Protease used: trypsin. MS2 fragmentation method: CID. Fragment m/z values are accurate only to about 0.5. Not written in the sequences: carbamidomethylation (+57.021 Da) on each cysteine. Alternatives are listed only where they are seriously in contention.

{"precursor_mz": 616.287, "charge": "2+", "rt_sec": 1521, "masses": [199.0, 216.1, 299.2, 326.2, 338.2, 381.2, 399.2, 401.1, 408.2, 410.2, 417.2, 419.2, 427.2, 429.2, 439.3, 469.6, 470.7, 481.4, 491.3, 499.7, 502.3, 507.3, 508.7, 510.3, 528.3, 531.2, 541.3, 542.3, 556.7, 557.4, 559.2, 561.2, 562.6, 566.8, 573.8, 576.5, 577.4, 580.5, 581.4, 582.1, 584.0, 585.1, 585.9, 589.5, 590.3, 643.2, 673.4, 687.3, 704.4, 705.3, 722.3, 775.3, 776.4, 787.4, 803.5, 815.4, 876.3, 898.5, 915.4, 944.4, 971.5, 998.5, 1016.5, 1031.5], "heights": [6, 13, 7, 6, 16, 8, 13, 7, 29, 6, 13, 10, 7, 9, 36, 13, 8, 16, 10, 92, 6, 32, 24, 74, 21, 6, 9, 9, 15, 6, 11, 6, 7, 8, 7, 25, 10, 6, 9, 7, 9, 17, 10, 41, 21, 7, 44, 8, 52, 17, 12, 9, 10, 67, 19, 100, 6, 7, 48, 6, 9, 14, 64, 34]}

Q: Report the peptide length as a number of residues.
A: A total of 10 residues.

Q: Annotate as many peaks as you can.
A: 338.2: y2 | 439.3: y3 | 510.3: y4 | 673.4: y5 | 787.4: y6 | 915.4: y7 | 1016.5: y8 | 508.7: y8++ | 216.1: b2 | 559.2: b5 | 722.3: b6 | 898.5: y7-NH3 | 998.5: y8-H2O | 199.0: b2-NH3 | 299.2: b3-H2O | 427.2: b4-H2O | 541.3: b5-H2O | 542.3: b5-NH3 | 704.4: b6-H2O | 775.3: b7-H2O | 776.4: b7-NH3 | 876.3: b8-H2O | 417.2: a4 | 531.2: a5

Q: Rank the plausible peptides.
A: TNTQNYATYR
Confidence: confident, 99%
Other candidates: none close

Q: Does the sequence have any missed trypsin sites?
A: No missed cleavages.

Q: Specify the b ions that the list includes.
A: b2, b5 and b6.

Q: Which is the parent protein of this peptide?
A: Glutamate receptor 3 (Gria3, Q9Z2W9, Mus musculus), residues 866 to 875; the same sequence is also encoded elsewhere (other genes: 1).